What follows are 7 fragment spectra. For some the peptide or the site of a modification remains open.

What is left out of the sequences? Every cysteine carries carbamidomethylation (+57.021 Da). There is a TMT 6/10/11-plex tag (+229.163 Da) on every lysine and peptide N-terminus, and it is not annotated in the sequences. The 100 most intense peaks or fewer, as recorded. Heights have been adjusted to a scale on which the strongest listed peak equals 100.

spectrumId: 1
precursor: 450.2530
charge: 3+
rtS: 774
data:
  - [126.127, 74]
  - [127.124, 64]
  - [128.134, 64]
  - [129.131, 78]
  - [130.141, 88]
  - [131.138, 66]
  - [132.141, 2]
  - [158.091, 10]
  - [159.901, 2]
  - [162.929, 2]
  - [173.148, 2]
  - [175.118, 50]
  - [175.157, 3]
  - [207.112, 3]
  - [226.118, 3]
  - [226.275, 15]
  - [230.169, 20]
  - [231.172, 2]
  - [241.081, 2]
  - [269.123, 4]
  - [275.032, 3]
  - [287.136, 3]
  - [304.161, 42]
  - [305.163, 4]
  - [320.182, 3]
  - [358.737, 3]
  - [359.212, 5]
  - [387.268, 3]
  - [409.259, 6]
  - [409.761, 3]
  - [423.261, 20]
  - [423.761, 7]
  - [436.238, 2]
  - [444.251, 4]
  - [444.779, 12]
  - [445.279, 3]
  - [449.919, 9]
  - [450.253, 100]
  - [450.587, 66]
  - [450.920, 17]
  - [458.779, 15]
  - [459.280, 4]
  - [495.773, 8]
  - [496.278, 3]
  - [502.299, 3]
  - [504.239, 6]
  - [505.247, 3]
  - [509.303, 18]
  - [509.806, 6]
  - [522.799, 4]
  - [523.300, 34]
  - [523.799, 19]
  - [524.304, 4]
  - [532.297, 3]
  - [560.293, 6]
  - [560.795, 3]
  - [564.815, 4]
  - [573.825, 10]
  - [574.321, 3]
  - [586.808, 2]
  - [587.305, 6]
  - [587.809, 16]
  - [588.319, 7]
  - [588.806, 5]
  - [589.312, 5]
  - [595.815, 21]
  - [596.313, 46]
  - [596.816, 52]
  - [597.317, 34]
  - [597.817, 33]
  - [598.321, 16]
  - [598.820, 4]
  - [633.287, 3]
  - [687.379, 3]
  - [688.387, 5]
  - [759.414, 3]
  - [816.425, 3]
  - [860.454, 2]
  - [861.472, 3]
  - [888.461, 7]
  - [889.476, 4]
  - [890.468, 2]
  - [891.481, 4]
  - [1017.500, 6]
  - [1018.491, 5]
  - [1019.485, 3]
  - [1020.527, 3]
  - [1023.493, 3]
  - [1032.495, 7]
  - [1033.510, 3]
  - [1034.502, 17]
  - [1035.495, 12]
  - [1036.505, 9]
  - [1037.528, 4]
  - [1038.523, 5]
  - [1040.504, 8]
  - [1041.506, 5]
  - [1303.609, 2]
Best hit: EKEAEER
Conf.: 90%
Fragment ions:
126.127 reporter ion
127.124 reporter ion
128.134 reporter ion
129.131 reporter ion
130.141 reporter ion
131.138 reporter ion
132.141 reporter ion isotope
158.091 y1-NH3
175.118 y1
230.169 whole tag
231.172 whole tag isotope
287.136 y2-NH3
304.161 y2
305.163 y2 isotope
358.737 b2(2+)
359.212 b1
423.261 b3(2+)
423.761 b3(2+) isotope
444.251 precursor-H2O(3+)
450.253 precursor(3+)
450.587 precursor(3+) isotope
450.920 precursor(3+) 2nd isotope
458.779 b4(2+)
459.280 b4(2+) isotope
495.773 y6(2+)
496.278 y6(2+) isotope
504.239 y4
505.247 y4 isotope
523.300 b5(2+)
523.799 b5(2+) isotope
524.304 b5(2+) 2nd isotope
633.287 y5

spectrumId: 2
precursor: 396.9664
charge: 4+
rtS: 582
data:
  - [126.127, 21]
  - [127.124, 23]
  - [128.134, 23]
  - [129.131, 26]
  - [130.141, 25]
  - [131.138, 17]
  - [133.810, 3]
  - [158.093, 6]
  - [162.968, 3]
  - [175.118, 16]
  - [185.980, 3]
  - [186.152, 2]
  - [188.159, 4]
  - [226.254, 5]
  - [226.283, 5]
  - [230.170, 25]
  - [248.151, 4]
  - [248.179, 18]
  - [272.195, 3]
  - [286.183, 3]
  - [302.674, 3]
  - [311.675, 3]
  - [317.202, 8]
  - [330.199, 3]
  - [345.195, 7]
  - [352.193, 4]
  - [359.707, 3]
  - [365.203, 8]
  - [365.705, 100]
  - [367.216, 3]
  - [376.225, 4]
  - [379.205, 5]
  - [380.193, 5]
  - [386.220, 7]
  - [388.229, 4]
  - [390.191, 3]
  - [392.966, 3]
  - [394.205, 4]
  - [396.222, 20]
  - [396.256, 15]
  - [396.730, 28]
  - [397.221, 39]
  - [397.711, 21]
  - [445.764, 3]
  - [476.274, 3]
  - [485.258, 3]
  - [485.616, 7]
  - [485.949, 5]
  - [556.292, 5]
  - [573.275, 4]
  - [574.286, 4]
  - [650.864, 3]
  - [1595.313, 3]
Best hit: no confident match

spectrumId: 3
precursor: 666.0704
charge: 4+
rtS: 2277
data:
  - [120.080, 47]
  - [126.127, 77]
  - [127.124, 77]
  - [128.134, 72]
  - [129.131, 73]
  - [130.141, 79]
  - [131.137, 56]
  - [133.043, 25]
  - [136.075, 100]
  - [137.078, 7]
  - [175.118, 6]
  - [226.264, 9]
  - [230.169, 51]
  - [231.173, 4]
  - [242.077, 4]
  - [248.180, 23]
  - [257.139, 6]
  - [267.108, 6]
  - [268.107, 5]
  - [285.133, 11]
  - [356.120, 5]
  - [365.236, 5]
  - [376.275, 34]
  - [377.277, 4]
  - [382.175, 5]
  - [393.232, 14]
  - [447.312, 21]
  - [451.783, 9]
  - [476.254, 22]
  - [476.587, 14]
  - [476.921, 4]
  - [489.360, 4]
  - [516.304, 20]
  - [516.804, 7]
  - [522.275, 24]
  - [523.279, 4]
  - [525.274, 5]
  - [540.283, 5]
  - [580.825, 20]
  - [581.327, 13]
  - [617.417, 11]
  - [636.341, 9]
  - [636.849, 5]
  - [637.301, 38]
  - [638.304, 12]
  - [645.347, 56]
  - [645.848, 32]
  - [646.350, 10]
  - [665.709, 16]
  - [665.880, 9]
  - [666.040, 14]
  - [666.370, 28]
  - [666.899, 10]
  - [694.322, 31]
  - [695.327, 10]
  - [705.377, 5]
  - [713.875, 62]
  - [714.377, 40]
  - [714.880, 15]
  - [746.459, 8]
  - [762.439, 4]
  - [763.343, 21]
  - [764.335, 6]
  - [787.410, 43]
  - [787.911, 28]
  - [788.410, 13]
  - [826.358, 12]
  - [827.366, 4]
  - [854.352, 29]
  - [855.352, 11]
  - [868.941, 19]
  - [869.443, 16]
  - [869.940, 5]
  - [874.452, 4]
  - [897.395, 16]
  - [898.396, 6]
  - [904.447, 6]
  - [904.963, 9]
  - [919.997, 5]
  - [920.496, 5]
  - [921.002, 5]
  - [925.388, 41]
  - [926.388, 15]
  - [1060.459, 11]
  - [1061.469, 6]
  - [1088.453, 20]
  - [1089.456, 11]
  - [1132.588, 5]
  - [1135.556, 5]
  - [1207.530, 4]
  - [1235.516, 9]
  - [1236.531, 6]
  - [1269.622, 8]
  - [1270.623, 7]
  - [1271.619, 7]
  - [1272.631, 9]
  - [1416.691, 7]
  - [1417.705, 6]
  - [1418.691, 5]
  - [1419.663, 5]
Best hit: none found

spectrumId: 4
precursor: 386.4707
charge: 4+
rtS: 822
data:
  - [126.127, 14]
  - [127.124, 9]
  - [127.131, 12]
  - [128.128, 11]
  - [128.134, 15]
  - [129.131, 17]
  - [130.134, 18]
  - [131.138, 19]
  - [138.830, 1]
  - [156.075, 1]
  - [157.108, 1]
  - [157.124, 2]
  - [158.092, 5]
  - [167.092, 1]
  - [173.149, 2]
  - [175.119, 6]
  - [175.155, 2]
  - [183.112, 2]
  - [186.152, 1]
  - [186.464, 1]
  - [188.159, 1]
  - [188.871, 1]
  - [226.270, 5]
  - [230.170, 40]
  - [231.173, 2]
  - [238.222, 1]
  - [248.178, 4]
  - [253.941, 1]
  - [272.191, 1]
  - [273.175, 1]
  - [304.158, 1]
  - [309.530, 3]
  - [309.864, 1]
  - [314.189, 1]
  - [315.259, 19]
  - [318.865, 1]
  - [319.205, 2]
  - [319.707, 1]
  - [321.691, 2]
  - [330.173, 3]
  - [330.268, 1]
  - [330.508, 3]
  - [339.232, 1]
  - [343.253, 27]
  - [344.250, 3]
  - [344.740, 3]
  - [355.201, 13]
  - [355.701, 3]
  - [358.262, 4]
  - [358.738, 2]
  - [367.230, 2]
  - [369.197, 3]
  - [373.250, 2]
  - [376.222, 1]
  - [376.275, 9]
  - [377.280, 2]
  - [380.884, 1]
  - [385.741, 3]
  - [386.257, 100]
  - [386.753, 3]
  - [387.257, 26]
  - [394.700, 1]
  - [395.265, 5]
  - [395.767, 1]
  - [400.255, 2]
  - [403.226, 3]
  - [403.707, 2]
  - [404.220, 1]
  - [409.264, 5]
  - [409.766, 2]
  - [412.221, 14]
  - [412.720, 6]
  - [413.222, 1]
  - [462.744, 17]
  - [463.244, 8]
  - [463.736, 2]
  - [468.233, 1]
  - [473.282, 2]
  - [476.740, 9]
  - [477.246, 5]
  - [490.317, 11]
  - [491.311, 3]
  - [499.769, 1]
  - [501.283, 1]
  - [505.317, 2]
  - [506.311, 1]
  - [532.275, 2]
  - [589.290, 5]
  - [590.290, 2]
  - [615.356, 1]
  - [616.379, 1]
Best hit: EKTHGEVER
Conf.: 85%
Competing matches: none of these 15%
Fragment ions:
126.127 reporter ion
127.124 reporter ion
127.131 reporter ion
128.128 reporter ion
128.134 reporter ion
129.131 reporter ion
130.134 reporter ion
131.138 reporter ion
157.108 y1-H2O
158.092 y1-NH3
175.119 y1
230.170 whole tag
231.173 whole tag isotope
304.158 y2
318.865 b4(3+)
358.738 b2(2+)
380.884 b6(3+)
400.255 b3-H2O(2+)
403.226 y3
409.264 b3(2+)
409.766 b3(2+) isotope
506.311 b5(2+)
532.275 y4
589.290 y5
590.290 y5 isotope

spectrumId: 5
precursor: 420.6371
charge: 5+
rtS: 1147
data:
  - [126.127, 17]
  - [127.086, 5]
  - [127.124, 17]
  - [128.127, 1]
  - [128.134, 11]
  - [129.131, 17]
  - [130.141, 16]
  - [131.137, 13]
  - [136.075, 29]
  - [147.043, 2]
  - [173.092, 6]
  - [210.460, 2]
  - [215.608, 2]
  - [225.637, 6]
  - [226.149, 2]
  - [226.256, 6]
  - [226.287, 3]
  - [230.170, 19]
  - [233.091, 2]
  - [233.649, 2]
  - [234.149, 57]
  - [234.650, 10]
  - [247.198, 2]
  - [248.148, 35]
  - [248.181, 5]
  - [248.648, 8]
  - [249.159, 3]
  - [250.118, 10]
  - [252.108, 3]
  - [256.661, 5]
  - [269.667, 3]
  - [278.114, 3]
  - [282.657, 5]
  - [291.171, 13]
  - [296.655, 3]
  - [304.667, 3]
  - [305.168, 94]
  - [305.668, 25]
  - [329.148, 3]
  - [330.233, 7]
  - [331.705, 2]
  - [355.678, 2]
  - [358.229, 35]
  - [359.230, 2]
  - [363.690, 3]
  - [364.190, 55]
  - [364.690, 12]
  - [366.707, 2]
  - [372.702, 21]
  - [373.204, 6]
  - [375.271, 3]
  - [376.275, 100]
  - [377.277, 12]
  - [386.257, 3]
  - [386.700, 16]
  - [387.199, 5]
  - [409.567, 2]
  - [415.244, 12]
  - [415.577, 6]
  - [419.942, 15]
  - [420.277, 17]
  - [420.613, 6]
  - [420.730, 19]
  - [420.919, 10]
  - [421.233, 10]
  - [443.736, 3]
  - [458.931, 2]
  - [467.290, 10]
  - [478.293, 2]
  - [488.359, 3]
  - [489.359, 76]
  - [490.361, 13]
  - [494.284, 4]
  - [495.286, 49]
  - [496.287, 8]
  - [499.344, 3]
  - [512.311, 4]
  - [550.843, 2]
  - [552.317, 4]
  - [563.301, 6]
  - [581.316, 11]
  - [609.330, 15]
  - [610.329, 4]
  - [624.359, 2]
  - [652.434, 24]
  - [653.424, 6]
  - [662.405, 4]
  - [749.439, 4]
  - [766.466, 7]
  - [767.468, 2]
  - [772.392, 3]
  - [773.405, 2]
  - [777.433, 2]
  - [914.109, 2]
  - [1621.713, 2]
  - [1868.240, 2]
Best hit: unidentified

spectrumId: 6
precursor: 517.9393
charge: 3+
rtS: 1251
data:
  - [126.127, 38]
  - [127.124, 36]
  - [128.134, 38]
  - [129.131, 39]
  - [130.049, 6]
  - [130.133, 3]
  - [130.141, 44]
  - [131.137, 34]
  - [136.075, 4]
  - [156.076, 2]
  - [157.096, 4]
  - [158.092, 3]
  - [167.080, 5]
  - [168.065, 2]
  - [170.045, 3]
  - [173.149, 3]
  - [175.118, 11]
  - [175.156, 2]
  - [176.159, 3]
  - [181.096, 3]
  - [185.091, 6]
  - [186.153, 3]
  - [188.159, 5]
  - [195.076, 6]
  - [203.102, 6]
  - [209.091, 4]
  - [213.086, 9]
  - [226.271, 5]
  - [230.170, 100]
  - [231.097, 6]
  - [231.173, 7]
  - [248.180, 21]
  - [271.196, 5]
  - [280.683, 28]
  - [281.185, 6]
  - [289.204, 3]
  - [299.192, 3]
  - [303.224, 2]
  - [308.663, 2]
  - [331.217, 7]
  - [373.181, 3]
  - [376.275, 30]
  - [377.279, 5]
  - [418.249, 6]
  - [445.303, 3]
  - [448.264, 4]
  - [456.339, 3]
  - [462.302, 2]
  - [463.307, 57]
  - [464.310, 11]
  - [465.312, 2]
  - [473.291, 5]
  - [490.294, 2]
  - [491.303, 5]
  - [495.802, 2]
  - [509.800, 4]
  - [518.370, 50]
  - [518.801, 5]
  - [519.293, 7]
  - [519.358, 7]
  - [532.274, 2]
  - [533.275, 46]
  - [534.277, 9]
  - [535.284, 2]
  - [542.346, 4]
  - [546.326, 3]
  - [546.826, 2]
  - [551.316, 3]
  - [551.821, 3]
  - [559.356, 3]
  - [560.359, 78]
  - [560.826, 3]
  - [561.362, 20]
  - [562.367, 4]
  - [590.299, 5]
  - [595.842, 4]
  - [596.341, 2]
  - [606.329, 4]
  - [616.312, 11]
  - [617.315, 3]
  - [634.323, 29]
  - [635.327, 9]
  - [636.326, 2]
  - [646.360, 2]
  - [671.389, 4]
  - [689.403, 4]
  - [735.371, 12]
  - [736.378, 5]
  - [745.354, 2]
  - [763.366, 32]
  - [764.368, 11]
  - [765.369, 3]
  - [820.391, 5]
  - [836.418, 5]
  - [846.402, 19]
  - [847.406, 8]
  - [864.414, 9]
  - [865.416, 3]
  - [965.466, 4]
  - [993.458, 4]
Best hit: none found

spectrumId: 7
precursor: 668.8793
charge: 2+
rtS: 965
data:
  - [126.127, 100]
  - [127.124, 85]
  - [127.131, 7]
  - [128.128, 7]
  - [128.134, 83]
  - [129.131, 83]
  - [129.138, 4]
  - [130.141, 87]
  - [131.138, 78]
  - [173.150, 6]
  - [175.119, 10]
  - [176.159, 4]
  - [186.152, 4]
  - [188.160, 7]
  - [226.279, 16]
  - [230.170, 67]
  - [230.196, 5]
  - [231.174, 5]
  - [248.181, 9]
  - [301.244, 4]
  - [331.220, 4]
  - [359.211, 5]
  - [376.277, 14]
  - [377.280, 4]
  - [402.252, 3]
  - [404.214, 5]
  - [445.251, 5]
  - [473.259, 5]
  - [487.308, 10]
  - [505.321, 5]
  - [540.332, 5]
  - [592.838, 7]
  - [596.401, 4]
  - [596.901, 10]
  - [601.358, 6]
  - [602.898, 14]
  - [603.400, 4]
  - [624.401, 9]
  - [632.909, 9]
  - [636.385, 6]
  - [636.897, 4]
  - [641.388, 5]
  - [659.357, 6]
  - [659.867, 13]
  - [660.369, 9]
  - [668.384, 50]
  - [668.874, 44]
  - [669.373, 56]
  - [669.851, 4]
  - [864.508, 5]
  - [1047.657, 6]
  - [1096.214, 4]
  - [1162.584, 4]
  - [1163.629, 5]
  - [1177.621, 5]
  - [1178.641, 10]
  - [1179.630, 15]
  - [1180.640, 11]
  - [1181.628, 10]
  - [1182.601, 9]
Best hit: unknown

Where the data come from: Taxonomy: Homo sapiens. Sample details: strain: SaOS-2; material: osteosarcoma cells; tmt mix: MST4 overexpression and empty vector control, three replicates each. Digestion was done with trypsin. Acquisition: HCD on Orbitrap Fusion.